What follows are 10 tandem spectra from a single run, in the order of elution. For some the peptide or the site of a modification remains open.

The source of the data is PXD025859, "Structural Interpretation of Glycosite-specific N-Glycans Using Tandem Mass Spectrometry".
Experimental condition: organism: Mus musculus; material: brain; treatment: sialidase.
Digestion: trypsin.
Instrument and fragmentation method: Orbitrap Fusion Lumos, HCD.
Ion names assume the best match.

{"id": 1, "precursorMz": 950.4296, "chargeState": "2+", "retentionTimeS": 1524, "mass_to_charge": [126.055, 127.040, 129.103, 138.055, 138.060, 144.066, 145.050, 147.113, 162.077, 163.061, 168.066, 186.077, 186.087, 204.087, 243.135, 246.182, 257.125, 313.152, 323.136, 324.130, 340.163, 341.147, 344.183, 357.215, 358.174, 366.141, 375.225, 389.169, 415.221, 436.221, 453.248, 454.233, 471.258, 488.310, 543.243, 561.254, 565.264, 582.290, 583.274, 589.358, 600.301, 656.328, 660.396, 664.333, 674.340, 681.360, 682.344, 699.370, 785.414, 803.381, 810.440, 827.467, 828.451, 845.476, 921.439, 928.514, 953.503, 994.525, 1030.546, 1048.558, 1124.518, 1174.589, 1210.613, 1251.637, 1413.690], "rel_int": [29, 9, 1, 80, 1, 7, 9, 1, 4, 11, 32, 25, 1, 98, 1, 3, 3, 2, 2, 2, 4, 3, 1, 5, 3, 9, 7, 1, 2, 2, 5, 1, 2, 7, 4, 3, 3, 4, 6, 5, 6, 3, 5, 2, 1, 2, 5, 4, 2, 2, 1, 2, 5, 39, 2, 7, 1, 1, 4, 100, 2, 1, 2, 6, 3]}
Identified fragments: 147.113 (y1), 246.182 (y2), 375.225 (y3), 488.310 (y4), 589.358 (y5), 660.396 (y6), 186.087 (b2), 257.125 (b3), 358.174 (b4), 471.258 (b5), 600.301 (b6), 699.370 (b7), 129.103 (y1-H2O), 357.215 (y3-H2O), 340.163 (b4-H2O), 341.147 (b4-NH3), 453.248 (b5-H2O), 454.233 (b5-NH3), 582.290 (b6-H2O), 583.274 (b6-NH3), 681.360 (b7-H2O), 682.344 (b7-NH3), 138.055 (HexNAc fragment oxonium), 144.066 (HexNAc fragment oxonium), 168.066 (HexNAc-2H2O oxonium), 186.077 (HexNAc-H2O oxonium), 204.087 (HexNAc oxonium), 366.141 (HexHexNAc oxonium), 845.476 (Y0), 1048.558 (Y1), 1251.637 (Y2), 1413.690 (Y3), 243.135 (internal-IE), 344.183 (internal-TIE), 415.221 (internal-ATIE)
Peptide call: AN[Glycan:HexNAc2Hex4]ATIEVK
Estimated probability: 0.90
Other candidates: -

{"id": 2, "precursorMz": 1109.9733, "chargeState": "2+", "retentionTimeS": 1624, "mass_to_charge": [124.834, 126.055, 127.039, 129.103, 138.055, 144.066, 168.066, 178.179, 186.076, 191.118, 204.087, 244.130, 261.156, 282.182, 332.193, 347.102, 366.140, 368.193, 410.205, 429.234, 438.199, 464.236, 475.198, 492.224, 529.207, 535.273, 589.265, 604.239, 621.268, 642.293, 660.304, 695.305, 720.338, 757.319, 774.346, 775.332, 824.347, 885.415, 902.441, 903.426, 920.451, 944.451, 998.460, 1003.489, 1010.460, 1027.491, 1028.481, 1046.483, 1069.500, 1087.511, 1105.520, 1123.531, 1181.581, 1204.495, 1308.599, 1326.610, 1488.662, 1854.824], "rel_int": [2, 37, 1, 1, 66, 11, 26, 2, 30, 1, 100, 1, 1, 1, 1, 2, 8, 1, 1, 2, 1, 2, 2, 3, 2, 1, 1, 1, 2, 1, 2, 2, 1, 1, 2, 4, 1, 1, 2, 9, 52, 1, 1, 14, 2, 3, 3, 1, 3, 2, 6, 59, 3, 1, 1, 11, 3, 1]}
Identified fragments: 261.156 (y2), 332.193 (y3), 492.224 (y4), 621.268 (y5), 720.338 (y6), 429.234 (b4), 589.265 (b5), 660.304 (b6), 774.346 (b7), 129.103 (y1-H2O), 244.130 (y2-NH3), 475.198 (y4-NH3), 604.239 (y5-NH3), 282.182 (b3-H2O), 642.293 (b6-H2O), 757.319 (b7-NH3), 138.055 (HexNAc fragment oxonium), 144.066 (HexNAc fragment oxonium), 168.066 (HexNAc-2H2O oxonium), 186.076 (HexNAc-H2O oxonium), 204.087 (HexNAc oxonium), 366.140 (HexHexNAc oxonium), 920.451 (Y0), 1123.531 (Y1), 1326.610 (Y2), 1488.662 (Y3)
Peptide call: LSVEC[Carbamidomethyl]AN[Glycan:HexNAc4Hex3]K
Estimated probability: 0.90
Other candidates: -

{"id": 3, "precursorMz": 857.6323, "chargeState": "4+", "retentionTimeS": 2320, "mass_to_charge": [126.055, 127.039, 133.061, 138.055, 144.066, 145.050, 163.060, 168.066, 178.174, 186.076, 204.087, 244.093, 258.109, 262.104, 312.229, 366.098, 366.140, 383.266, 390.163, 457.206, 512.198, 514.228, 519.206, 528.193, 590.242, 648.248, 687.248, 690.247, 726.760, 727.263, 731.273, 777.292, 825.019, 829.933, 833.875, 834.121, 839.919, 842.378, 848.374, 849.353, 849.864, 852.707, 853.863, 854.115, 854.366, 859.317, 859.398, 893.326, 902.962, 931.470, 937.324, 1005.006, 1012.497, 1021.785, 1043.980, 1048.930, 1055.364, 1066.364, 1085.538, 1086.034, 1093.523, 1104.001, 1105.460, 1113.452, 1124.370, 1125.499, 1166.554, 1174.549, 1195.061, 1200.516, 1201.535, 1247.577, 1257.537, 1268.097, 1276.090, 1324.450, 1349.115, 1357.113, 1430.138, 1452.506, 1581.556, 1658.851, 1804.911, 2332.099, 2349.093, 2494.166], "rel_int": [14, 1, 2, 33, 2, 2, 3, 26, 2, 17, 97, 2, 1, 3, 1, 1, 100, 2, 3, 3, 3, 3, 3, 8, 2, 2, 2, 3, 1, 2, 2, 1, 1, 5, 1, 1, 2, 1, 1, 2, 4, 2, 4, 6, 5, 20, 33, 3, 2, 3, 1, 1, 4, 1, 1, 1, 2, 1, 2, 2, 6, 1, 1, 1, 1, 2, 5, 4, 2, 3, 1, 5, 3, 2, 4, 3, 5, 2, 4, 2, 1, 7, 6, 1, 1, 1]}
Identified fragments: nothing assigned
Peptide call: unidentified

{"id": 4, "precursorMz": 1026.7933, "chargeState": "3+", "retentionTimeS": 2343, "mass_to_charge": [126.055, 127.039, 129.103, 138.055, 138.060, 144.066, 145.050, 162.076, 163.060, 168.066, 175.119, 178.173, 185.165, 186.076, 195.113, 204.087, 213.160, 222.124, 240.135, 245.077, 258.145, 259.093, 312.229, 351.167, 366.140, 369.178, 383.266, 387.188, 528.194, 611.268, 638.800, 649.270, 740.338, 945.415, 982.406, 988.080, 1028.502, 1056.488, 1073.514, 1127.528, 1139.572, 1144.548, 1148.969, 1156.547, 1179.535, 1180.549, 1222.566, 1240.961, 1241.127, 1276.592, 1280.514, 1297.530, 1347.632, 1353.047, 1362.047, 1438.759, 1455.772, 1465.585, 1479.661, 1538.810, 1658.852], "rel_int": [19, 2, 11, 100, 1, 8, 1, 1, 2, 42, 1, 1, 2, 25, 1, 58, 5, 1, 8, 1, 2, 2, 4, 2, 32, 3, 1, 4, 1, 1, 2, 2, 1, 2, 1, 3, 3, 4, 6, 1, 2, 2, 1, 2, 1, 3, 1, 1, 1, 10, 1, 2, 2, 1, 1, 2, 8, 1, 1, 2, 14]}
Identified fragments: 1073.514 (y10), 1144.548 (y11), 213.160 (b2), 312.229 (b3), 383.266 (b4), 129.103 (y1-H2O), 1056.488 (y10-NH3), 1127.528 (y11-NH3), 185.165 (a2), 138.055 (HexNAc fragment oxonium), 144.066 (HexNAc fragment oxonium), 168.066 (HexNAc-2H2O oxonium), 186.076 (HexNAc-H2O oxonium), 204.087 (HexNAc oxonium), 366.140 (HexHexNAc oxonium), 528.194 (Hex2HexNAc oxonium), 1455.772 (Y0), 1658.852 (Y1), 195.113 (internal-PP), 259.093 (internal-EE), 611.268 (internal-PPSEEA)
Peptide call: VLVAPPSEEAN[Glycan:HexNAc4Hex5]TTK
Estimated probability: 0.90
Other candidates: -

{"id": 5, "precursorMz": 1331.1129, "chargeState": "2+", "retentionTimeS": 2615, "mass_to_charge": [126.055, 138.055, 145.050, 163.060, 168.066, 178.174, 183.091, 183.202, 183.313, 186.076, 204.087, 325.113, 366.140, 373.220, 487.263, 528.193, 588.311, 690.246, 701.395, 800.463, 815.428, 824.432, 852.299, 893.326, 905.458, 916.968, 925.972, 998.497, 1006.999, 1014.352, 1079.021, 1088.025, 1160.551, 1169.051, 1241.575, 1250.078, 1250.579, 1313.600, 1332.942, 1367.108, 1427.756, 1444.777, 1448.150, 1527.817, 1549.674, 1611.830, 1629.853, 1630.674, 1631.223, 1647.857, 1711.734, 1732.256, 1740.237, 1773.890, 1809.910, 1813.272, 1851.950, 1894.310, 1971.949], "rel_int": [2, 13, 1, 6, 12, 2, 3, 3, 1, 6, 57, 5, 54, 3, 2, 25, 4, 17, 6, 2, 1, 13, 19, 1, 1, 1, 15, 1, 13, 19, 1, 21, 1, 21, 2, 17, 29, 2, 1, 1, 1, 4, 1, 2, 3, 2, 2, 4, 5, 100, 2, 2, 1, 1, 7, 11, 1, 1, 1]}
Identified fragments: 373.220 (y3), 487.263 (y4), 588.311 (y5), 701.395 (y6), 800.463 (y7), 138.055 (HexNAc fragment oxonium), 168.066 (HexNAc-2H2O oxonium), 186.076 (HexNAc-H2O oxonium), 204.087 (HexNAc oxonium), 366.140 (HexHexNAc oxonium), 528.193 (Hex2HexNAc oxonium), 824.432 (Y1(2+)), 925.972 (Y2(2+)), 1006.999 (Y3(2+)), 1088.025 (Y4(2+)), 1169.051 (Y5(2+)), 1444.777 (Y0), 1647.857 (Y1)
Peptide call: ANSTGTLVITNPTR with an N-glycan of about 1216 Da, composition not settled
Estimated probability: 0.90
Other candidates: -

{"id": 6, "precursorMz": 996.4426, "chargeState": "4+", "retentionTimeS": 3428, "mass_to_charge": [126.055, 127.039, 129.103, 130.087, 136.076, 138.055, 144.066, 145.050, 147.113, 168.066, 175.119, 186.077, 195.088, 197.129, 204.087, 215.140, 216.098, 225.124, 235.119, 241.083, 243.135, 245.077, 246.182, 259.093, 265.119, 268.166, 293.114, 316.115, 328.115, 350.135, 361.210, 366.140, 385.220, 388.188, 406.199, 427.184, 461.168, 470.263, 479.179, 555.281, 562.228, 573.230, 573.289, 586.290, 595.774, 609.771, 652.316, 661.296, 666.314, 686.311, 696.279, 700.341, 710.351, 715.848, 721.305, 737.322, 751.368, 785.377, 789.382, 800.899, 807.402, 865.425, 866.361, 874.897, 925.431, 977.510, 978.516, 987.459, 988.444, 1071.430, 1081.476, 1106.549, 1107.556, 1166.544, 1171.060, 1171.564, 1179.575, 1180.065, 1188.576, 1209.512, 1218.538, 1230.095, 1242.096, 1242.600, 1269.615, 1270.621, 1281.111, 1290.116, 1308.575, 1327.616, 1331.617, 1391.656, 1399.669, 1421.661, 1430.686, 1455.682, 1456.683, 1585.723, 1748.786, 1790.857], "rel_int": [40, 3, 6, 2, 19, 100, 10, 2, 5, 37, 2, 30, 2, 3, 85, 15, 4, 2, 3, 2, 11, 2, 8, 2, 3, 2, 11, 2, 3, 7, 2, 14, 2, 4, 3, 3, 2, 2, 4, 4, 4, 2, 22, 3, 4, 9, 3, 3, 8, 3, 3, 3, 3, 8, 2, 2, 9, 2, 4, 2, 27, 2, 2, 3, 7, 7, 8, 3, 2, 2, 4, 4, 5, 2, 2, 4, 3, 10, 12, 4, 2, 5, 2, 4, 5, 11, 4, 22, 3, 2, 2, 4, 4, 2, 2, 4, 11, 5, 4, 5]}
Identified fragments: 147.113 (y1), 385.220 (y3), 586.290 (y5), 555.281 (b4), 925.431 (b8), 1171.564 (b10), 1270.621 (b11), 1399.669 (b12), 700.341 (b12(2+)), 1790.857 (b15), 129.103 (y1-H2O), 130.087 (y1-NH3), 987.459 (b17-H2O(2+)), 138.055 (HexNAc fragment oxonium), 144.066 (HexNAc fragment oxonium), 168.066 (HexNAc-2H2O oxonium), 186.077 (HexNAc-H2O oxonium), 204.087 (HexNAc oxonium), 366.140 (HexHexNAc oxonium), 1290.116 (Y1(2+)), 1391.656 (Y2(2+)), 265.119 (internal-EY-CO), 293.114 (internal-EY), 388.188 (internal-EYI-H2O), 406.199 (internal-EYI), 136.076 (immonium Y)
Peptide call: HNFRPGTDFVVEYIDSNHTK plus an N-glycan near 1607 Da; its composition is open
Estimated probability: 0.90
Other candidates: -

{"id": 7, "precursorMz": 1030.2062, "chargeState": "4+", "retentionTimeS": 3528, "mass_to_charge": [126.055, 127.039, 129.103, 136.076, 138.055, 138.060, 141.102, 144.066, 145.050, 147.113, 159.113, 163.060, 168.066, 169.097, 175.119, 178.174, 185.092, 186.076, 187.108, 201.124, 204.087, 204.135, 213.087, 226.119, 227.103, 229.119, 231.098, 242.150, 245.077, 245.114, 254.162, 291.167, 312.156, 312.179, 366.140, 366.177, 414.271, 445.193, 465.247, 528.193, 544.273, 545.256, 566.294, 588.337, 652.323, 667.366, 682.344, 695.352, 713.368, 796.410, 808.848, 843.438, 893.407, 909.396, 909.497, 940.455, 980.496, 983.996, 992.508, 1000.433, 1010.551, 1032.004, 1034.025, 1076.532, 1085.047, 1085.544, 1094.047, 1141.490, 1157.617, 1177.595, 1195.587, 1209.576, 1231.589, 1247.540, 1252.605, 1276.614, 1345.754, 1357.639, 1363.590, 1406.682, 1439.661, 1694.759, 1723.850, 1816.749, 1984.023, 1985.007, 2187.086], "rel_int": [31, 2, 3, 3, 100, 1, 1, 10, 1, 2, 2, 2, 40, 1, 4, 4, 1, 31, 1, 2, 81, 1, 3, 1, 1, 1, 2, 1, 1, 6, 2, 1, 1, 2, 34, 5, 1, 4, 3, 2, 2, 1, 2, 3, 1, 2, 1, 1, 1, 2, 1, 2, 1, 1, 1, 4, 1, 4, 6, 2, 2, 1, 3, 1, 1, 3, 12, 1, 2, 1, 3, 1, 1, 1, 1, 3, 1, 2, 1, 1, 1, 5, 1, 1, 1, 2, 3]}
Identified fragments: 175.119 (y1), 312.179 (y2), 667.366 (y5), 796.410 (y6), 909.497 (y7), 1157.617 (y9), 229.119 (b2), 366.177 (b3), 465.247 (b4), 566.294 (b5), 713.368 (b6), 695.352 (b6-H2O), 201.124 (a2), 138.055 (HexNAc fragment oxonium), 144.066 (HexNAc fragment oxonium), 168.066 (HexNAc-2H2O oxonium), 186.076 (HexNAc-H2O oxonium), 204.087 (HexNAc oxonium), 366.140 (HexHexNAc oxonium), 528.193 (Hex2HexNAc oxonium), 1094.047 (Y1(2+)), 1195.587 (Y2(2+)), 1276.614 (Y3(2+)), 1357.639 (Y4(2+)), 1984.023 (Y0), 2187.086 (Y1), 242.150 (internal-QI)
Peptide call: VEHVTFNFTLENQIHR, glycosylated (about 2134 Da of glycan, composition uncertain)
Estimated probability: 0.90
Other candidates: -

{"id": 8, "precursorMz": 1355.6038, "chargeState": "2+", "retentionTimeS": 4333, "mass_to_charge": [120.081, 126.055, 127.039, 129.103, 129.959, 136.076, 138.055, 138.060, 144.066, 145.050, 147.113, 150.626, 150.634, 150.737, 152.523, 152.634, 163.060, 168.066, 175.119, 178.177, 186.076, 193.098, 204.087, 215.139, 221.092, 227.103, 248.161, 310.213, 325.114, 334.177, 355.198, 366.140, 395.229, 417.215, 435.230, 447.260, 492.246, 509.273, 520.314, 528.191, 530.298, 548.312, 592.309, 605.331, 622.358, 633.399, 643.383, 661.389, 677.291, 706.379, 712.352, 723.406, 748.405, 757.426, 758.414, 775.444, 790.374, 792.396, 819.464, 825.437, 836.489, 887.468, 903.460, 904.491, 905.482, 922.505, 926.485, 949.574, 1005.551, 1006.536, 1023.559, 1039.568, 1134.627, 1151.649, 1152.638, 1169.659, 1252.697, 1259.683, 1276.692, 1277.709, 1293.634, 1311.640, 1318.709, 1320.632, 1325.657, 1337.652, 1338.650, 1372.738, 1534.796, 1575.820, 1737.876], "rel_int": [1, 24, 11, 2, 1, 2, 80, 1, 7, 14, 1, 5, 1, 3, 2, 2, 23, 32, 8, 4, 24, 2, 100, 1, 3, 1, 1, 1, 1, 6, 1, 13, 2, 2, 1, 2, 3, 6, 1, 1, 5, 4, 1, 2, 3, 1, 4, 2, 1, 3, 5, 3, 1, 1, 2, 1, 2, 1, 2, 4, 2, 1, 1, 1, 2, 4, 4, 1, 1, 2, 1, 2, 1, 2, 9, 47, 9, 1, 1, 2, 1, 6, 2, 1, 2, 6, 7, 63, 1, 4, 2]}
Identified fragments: 147.113 (y1), 248.161 (y2), 395.229 (y3), 509.273 (y4), 622.358 (y5), 723.406 (y6), 836.489 (y7), 949.574 (y8), 221.092 (b2), 334.177 (b3), 447.260 (b4), 548.312 (b5), 661.389 (b6), 775.444 (b7), 922.505 (b8), 1023.559 (b9), 129.103 (y1-H2O), 492.246 (y4-NH3), 605.331 (y5-NH3), 706.379 (y6-NH3), 819.464 (y7-NH3), 530.298 (b5-H2O), 643.383 (b6-H2O), 757.426 (b7-H2O), 758.414 (b7-NH3), 904.491 (b8-H2O), 905.482 (b8-NH3), 1005.551 (b9-H2O), 1006.536 (b9-NH3), 193.098 (a2), 520.314 (a5), 633.399 (a6), 138.055 (HexNAc fragment oxonium), 144.066 (HexNAc fragment oxonium), 168.066 (HexNAc-2H2O oxonium), 186.076 (HexNAc-H2O oxonium), 204.087 (HexNAc oxonium), 366.140 (HexHexNAc oxonium), 528.191 (Hex2HexNAc oxonium), 1169.659 (Y0), 1372.738 (Y1), 1575.820 (Y2), 1737.876 (Y3), 215.139 (internal-LT), 120.081 (immonium F), 136.076 (immonium Y)
Peptide call: GYLLTLN[Glycan:HexNAc2Hex7]FTK
Estimated probability: 0.90
Other candidates: -

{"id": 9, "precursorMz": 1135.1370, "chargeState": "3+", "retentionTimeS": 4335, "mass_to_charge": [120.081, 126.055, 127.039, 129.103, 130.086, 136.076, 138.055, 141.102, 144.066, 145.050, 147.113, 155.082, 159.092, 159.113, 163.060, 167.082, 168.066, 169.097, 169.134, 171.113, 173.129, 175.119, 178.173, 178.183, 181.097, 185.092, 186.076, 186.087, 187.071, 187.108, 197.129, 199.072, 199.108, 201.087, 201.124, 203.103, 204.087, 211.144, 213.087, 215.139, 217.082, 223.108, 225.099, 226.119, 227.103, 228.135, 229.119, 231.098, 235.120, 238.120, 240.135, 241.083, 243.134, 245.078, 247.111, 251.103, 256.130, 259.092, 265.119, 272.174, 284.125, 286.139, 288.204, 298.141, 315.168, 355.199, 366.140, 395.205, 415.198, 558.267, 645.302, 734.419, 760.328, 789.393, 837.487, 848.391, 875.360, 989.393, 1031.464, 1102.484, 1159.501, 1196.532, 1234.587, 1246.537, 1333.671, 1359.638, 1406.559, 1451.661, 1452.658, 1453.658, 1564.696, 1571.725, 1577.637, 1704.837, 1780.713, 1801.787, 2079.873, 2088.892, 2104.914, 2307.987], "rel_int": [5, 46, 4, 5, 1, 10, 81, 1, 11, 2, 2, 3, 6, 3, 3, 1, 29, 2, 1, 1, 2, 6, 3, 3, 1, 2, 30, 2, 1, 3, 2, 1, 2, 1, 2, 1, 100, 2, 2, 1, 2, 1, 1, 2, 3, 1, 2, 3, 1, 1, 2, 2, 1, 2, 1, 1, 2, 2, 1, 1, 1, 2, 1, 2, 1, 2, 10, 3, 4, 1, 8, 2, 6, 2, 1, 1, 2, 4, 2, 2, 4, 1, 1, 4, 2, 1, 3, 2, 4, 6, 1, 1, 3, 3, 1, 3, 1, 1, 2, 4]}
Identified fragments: 175.119 (y1), 395.205 (y3), 558.267 (y4), 645.302 (y5), 760.328 (y6), 875.360 (y7), 989.393 (y8), 1102.484 (y9), 1159.501 (y10), 1246.537 (y11), 1406.559 (y12), 1577.637 (y14), 229.119 (b2), 415.198 (b3), 201.124 (a2), 138.055 (HexNAc fragment oxonium), 144.066 (HexNAc fragment oxonium), 168.066 (HexNAc-2H2O oxonium), 186.076 (HexNAc-H2O oxonium), 204.087 (HexNAc oxonium), 366.140 (HexHexNAc oxonium), 2104.914 (Y0), 2307.987 (Y1), 171.113 (internal-LG), 223.108 (internal-SY-CO), 228.135 (internal-LN), 251.103 (internal-SY), 136.076 (immonium Y), 159.092 (immonium W)
Peptide call: LDWLGN[Glycan:HexNAc4Hex3]C[Carbamidomethyl]SGLNDDSYGYR
Estimated probability: 0.90
Other candidates: -

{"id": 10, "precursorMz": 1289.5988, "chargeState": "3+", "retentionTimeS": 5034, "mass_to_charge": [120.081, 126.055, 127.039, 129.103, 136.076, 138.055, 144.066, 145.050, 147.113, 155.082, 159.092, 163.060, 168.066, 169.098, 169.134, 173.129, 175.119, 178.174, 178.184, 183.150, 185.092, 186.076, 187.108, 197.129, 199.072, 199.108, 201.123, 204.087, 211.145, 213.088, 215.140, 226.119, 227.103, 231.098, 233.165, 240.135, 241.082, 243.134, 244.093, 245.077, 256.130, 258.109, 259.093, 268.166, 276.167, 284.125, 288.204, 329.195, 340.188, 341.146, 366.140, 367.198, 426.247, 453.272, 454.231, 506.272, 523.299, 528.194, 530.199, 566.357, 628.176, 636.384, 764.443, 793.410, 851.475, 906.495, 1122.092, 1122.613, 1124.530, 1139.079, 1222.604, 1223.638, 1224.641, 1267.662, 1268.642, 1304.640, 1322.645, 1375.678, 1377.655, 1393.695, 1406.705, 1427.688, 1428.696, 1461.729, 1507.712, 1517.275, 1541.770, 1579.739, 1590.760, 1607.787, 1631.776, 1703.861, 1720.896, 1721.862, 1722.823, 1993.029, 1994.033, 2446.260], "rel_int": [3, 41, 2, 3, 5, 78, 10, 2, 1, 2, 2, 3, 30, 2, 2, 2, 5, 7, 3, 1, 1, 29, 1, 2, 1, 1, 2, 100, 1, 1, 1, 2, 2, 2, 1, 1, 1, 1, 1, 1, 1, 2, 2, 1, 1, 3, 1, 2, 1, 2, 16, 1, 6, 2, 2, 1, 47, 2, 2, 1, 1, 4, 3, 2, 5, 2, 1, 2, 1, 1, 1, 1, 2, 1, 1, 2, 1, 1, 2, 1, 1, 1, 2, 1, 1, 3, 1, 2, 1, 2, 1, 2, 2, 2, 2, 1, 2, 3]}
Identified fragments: 175.119 (y1), 329.195 (y3), 426.247 (y4), 523.299 (y5), 636.384 (y6), 764.443 (y8), 851.475 (y9), 268.166 (b3), 454.231 (b5), 793.410 (b8), 906.495 (b9), 1720.896 (b17), 506.272 (y5-NH3), 1703.861 (b17-NH3), 1994.033 (b20-H2O), 138.055 (HexNAc fragment oxonium), 144.066 (HexNAc fragment oxonium), 168.066 (HexNAc-2H2O oxonium), 186.076 (HexNAc-H2O oxonium), 204.087 (HexNAc oxonium), 366.140 (HexHexNAc oxonium), 528.194 (Hex2HexNAc oxonium), 1122.092 (Y0(2+)), 1223.638 (Y1(2+)), 2446.260 (Y1), 155.082 (internal-GP), 169.098 (internal-VS-H2O), 183.150 (internal-PL-CO), 187.108 (internal-VS), 199.108 (internal-EP-CO), 211.145 (internal-PL), 215.140 (internal-LE-CO), 227.103 (internal-EP), 243.134 (internal-LE), 284.125 (internal-PGE), 340.188 (internal-EPL), 341.146 (internal-GPGE), 453.272 (internal-PLEL), 566.357 (internal-PLELL)
Peptide call: IGPGEPLELLC[Carbamidomethyl]N[Glycan:HexNAc4Hex5]VSGALPPPGR selected as M+1
Estimated probability: 0.90
Other candidates: -